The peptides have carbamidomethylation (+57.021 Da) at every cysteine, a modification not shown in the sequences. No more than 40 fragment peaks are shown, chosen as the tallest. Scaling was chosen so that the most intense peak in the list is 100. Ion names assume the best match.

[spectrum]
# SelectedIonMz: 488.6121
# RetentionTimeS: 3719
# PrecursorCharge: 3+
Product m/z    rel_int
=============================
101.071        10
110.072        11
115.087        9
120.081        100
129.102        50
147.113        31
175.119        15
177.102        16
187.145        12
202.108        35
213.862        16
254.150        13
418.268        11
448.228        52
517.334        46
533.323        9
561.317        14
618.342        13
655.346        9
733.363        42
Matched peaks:
- 147.113: y1 +K
- 418.268: y4 +ATV
- 517.334: y5 +V
- 448.228: b4
- 561.317: b5 +L
- 618.342: b6 +G
- 733.363: b7 +D
- 129.102: y1-H2O
- 533.323: a5
Peptide matches:
  RYAGLGDTIVATVK [0.99]
Theoretical neutral mass: 1462.8144 Da; Intensity explained: 52%; Bond coverage: 7 of 13; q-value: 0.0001; Protein match: 50S ribosomal protein L14 (rplN, A0ACD4B3V3); Observed mass: 1462.814 Da

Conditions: This sample is of Microbacterium sp. LEw-1055 origin. Experimental condition: strain: Viu22. The digestion used trypsin. Instrument used: Q Exactive HF.